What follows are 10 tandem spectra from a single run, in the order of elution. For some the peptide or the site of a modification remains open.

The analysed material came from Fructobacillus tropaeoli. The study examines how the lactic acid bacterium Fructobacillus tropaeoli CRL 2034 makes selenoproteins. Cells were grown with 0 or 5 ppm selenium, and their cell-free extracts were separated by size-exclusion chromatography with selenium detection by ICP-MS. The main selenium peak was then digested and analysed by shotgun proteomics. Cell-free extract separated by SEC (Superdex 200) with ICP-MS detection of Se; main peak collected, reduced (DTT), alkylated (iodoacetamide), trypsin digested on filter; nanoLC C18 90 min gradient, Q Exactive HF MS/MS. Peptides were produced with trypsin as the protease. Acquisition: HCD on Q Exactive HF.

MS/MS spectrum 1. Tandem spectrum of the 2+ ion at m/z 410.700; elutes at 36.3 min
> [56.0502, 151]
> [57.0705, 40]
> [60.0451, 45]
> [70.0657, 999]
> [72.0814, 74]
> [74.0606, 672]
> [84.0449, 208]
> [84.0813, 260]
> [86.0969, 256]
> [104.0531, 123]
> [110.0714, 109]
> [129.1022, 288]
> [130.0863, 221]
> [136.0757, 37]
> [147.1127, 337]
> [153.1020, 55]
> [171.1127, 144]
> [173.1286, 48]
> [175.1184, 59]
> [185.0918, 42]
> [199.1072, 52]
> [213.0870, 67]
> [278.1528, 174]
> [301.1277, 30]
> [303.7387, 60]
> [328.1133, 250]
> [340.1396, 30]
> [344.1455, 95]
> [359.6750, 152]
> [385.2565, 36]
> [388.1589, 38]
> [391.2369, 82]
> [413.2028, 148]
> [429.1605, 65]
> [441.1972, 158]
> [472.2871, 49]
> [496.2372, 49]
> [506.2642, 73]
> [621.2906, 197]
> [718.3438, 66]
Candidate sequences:
1. TPDDIMK with an M+1 precursor (confidence 99%)
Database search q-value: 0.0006
Identified fragments:
  70.0657 immonium P
  74.0606 a1
  147.1127 y1
  129.1022 y1-H2O
  84.0813 immonium K-NH3
  86.0969 immonium L/I
  328.1133 int PDD
  130.0863 y1-NH3
  621.2906 y5
  278.1528 y2
  441.1972 int PDDI
  359.6750 y6++
  171.1127 a2
  104.0531 immonium M
  344.1455 int DDI
  391.2369 y3
  506.2642 y4
  213.0870 int PD
  718.3438 y6
  429.1605 b4
  199.1072 b2
  185.0918 int PD-CO

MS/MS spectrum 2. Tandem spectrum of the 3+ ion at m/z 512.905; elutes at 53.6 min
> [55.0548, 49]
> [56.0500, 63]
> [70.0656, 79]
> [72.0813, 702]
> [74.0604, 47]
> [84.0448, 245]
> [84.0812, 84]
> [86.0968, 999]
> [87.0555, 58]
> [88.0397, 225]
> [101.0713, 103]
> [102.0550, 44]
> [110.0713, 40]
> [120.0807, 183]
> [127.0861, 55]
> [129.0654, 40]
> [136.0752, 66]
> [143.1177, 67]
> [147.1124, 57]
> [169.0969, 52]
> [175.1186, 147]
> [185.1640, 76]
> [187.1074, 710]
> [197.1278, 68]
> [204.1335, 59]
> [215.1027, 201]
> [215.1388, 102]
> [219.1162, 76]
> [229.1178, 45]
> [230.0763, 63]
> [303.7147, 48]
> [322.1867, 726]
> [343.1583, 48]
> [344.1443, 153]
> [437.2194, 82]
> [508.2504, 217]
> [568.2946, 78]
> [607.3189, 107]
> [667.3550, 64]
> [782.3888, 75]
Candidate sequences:
1. DVELNDDQVADFR with an M+1 precursor (confidence 99%)
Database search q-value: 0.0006
From protein: Proline--tRNA ligase (proS, A0ABM9MRV8)
Protein's organism: Fructobacillus tropaeoli
Identified fragments:
  86.0968 immonium L/I
  322.1867 y2
  187.1074 a2
  72.0813 immonium V
  84.0448 immonium E-H2O
  88.0397 a1
  508.2504 y4
  215.1027 b2
  120.0807 immonium F
  344.1443 b3
  175.1186 y1
  607.3189 y5
  101.0713 immonium Q
  230.0763 int ND
  87.0555 immonium N
  343.1583 int LND
  229.1178 int VE
  102.0550 immonium E

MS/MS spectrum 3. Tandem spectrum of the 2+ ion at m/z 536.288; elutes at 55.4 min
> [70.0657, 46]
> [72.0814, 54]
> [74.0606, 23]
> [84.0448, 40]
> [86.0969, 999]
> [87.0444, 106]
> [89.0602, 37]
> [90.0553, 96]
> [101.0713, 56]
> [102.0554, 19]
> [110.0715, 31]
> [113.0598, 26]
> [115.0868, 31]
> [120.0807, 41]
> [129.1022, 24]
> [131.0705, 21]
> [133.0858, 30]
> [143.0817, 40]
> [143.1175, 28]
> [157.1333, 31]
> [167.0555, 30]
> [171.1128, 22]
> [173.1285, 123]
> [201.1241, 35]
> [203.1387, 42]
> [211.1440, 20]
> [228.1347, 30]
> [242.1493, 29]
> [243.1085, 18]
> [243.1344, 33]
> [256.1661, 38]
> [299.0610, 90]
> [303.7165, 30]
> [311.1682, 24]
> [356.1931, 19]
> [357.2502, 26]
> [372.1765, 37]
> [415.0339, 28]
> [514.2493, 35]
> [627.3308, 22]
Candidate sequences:
1. AAIEEIQGGLA (confidence 70%)
2. another sequence or form (confidence 30%)
Identified fragments:
  86.0969 immonium L/I
  90.0553 y1
  101.0713 immonium Q
  203.1387 y2
  84.0448 immonium E-H2O
  143.0817 b2
  256.1661 b3
  372.1765 int IEE
  514.2493 b5
  243.1344 int IE
  115.0868 a2
  228.1347 int GGL
  242.1493 y3-H2O
  143.1175 int GL-CO
  627.3308 b6
  171.1128 int GL
  102.0554 immonium E
  356.1931 int IQGG
  243.1085 int QGG

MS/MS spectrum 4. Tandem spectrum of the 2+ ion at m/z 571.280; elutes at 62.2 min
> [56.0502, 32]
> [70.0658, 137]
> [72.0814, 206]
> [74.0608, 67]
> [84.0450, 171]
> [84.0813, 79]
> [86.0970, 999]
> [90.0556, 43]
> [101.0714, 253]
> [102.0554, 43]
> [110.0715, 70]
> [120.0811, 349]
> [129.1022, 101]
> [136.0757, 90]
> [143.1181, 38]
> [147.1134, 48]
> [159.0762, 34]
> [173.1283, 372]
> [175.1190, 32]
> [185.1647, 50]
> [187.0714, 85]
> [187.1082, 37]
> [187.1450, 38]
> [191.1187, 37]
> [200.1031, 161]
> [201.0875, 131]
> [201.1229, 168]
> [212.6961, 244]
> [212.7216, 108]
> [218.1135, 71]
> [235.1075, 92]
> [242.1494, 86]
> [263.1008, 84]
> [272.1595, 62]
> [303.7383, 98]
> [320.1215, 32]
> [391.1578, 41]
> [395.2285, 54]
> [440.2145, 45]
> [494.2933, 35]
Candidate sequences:
1. TVAFGDYGLQA (confidence 50%)
2. another sequence or form (confidence 50%)
Identified fragments:
  86.0970 immonium L/I
  173.1283 a2
  120.0811 immonium F
  101.0714 immonium Q
  72.0814 immonium V
  84.0450 immonium Q-NH3
  201.1229 b2
  200.1031 y2-H2O
  201.0875 y2-NH3
  136.0757 immonium Y
  242.1494 int LQ
  218.1135 y2
  74.0608 a1
  272.1595 b3
  90.0556 y1
  320.1215 int FGD

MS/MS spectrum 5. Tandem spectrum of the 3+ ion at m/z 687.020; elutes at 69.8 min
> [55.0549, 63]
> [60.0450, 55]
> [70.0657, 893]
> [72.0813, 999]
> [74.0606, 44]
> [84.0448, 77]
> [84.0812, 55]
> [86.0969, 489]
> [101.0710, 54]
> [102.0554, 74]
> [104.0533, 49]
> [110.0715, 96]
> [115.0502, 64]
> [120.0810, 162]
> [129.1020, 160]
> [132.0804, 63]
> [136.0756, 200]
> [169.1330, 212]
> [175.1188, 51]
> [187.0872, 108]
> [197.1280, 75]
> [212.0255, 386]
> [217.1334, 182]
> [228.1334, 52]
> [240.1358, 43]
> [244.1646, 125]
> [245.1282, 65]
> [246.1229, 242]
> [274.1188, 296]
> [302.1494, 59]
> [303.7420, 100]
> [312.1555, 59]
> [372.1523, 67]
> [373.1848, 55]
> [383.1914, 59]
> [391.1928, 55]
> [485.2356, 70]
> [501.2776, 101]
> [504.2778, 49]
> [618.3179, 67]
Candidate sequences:
1. N(+0.98)GQALAEVSVPFGAVNLSER (confidence 60%)
2. another sequence or form (confidence 40%)
Identified fragments:
  72.0813 immonium V
  70.0657 immonium P
  86.0969 immonium L/I
  169.1330 int VP-CO
  217.1334 int PF-CO
  120.0810 immonium F
  84.0448 immonium E-H2O
  197.1280 int VP
  102.0554 immonium E
  485.2356 b5
  372.1523 b4
  618.3179 y5
  245.1282 int PF
  302.1494 int PFG
  391.1928 y3
  60.0450 immonium S
  373.1848 y3-H2O
  101.0710 immonium Q
  228.1334 int NL
  175.1188 y1
  504.2778 y4

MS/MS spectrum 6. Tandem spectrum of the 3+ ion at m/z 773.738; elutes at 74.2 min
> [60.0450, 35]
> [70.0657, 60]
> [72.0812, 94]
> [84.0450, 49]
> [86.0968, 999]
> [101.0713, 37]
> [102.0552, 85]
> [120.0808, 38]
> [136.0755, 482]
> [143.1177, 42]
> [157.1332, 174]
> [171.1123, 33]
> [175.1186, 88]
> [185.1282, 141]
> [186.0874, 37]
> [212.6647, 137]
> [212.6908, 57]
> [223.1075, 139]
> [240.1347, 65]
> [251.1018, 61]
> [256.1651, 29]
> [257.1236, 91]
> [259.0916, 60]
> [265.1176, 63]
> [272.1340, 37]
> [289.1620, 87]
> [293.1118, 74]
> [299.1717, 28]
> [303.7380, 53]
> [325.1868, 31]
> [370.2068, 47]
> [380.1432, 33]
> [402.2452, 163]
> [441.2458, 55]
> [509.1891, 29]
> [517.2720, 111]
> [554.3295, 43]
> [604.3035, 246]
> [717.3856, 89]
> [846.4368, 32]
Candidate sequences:
1. ALAGQLGQALGLSYEELSDLNR with an M+1 precursor (confidence 99%)
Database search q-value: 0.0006
From protein: Glycine--tRNA ligase beta subunit (glyS, A0ABM9MSU6)
Protein's organism: Fructobacillus tropaeoli
Identified fragments:
  86.0968 immonium L/I
  136.0755 immonium Y
  604.3035 y5
  157.1332 a2
  402.2452 y3
  185.1282 b2
  223.1075 int SY-CO
  517.2720 y4
  257.1236 int AGQ
  717.3856 y6
  175.1186 y1
  289.1620 y2
  102.0552 immonium E
  293.1118 int YE
  265.1176 int YE-CO
  251.1018 int SY
  259.0916 int EE
  441.2458 b5
  84.0450 immonium E-H2O
  370.2068 int LAGQ
  554.3295 b6
  143.1177 int LG-CO
  272.1340 y2-NH3
  186.0874 int GQ
  101.0713 immonium Q
  60.0450 immonium S
  171.1123 int LG
  380.1432 int SYE
  846.4368 y7
  509.1891 int SYEE
  256.1651 b3
  299.1717 int GQL

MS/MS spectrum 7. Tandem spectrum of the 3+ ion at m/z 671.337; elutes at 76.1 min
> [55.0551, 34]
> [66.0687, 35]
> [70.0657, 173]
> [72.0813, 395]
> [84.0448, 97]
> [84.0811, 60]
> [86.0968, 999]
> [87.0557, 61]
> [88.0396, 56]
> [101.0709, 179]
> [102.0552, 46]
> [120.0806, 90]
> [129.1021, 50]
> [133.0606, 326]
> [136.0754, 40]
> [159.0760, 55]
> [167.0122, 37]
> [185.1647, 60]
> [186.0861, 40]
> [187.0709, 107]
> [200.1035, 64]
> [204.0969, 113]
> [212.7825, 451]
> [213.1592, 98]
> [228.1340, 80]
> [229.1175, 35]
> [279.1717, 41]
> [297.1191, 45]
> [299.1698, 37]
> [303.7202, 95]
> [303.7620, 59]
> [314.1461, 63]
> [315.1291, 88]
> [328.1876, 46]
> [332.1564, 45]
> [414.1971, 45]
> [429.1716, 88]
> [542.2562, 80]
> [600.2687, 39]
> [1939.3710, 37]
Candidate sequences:
1. DAQNIADDLGQDLVLVQAN (confidence 90%)
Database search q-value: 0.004
Identified fragments:
  86.0968 immonium L/I
  72.0813 immonium V
  133.0606 y1
  101.0709 immonium Q
  204.0969 y2
  187.0709 b2
  213.1592 int LV
  84.0448 immonium Q-NH3
  315.1291 b3
  429.1716 b4
  542.2562 b5
  228.1340 int NI
  200.1035 int AQ
  314.1461 y3-H2O
  87.0557 immonium N
  185.1647 int LV-CO
  88.0396 a1
  159.0760 a2
  328.1876 int DLV
  297.1191 b3-H2O
  414.1971 y4-NH3
  332.1564 y3
  186.0861 y2-H2O
  299.1698 int NIA
  229.1175 int DL

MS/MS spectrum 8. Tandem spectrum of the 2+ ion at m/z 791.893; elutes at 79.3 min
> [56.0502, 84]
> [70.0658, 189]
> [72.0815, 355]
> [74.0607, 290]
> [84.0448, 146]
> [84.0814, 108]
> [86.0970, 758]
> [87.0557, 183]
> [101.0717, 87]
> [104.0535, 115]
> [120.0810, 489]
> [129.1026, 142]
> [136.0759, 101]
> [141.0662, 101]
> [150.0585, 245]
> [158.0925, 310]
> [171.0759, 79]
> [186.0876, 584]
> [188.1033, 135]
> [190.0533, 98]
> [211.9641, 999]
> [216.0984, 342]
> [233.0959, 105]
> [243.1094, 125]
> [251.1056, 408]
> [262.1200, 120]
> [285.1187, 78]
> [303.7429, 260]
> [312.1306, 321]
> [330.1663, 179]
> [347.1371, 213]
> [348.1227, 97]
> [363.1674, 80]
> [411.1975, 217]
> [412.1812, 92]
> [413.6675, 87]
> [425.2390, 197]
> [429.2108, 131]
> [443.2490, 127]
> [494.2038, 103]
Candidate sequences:
1. NAGSVVTLDTLFNTM (confidence 85%)
2. another sequence or form (confidence 15%)
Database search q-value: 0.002
From protein: Translation initiation factor IF-2 (infB, A0ABM9MM95)
Protein's organism: Fructobacillus tropaeoli
Identified fragments:
  86.0970 immonium L/I
  186.0876 b2
  120.0810 immonium F
  251.1056 y2
  72.0815 immonium V
  216.0984 int NT
  312.1306 b4-H2O
  158.0925 a2
  74.0607 immonium T
  150.0585 y1
  411.1975 b5-H2O
  347.1371 y3-H2O
  87.0557 a1
  330.1663 int TLD
  188.1033 int NT-CO
  429.2108 b5
  443.2490 int LDTL
  243.1094 b3
  262.1200 int FN
  104.0535 immonium M
  233.0959 y2-H2O
  494.2038 y4-H2O
  348.1227 y3-NH3
  412.1812 b5-NH3
  363.1674 int FNT

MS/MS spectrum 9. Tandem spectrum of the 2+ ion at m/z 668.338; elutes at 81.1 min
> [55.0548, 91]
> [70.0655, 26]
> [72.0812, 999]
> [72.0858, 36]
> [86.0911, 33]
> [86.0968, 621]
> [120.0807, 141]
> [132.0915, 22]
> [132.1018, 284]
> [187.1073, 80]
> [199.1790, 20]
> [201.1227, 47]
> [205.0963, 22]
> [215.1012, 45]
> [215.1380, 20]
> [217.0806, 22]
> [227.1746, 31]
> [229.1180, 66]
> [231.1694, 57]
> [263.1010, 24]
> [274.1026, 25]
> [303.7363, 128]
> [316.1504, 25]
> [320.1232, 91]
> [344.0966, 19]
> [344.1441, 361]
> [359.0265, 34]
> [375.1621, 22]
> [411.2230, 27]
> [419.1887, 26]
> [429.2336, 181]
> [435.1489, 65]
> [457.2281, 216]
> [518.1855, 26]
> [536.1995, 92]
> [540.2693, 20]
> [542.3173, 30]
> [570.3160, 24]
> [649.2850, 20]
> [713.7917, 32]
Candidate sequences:
1. LDDIITDGFDVL (confidence 99%)
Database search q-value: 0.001
Identified fragments:
  72.0812 immonium V
  86.0968 immonium L/I
  344.1441 b3
  132.1018 y1
  457.2281 b4
  429.2336 a4
  120.0807 immonium F
  320.1232 int DGF
  187.1073 int DV-CO
  229.1180 b2
  435.1489 int DGFD
  231.1694 y2
  201.1227 a2
  215.1012 int DV
  227.1746 int II
  542.3173 a5
  419.1887 int GFDV
  316.1504 a3
  274.1026 int TDG
  570.3160 b5
  263.1010 int FD
  217.0806 int TD
  205.0963 int GF
  199.1790 int II-CO
  215.1380 int IT

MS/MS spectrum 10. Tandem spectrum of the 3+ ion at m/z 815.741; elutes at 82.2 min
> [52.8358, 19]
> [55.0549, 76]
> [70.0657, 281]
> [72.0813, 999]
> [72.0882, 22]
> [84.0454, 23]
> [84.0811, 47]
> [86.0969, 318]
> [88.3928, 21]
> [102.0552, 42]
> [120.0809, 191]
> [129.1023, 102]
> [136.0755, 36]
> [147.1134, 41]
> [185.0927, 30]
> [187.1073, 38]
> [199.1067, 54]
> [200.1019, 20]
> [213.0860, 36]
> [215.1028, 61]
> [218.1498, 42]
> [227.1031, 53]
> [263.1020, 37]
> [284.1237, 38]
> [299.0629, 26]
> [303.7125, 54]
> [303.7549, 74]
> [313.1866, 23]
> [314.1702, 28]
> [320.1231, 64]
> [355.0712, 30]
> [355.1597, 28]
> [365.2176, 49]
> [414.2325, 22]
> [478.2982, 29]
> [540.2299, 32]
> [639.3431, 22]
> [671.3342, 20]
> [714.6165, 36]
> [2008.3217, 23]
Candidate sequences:
1. QALEDLGFDVVDPEGAFYLFAK with an M+1 precursor (confidence 90%)
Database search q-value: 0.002
From protein: Aminotransferase (R53137_KAKDMLNK_00131, A0ABN9YIY4)
Protein's organism: Fructobacillus tropaeoli
Identified fragments:
  72.0813 immonium V
  86.0969 immonium L/I
  70.0657 immonium P
  120.0809 immonium F
  129.1023 y1-H2O
  320.1231 int GFD
  215.1028 int DV
  199.1067 int PE-CO
  227.1031 int PE
  365.2176 y3
  84.0811 immonium K-NH3
  218.1498 y2
  102.0552 immonium E
  147.1134 y1
  284.1237 int PEG
  187.1073 int DV-CO
  263.1020 int FD
  213.0860 int DP
  136.0755 immonium Y
  540.2299 b5-NH3
  185.0927 int DP-CO
  478.2982 y4
  355.1597 int PEGA
  314.1702 int ALE
  84.0454 immonium E-H2O
  313.1866 b3
  200.1019 b2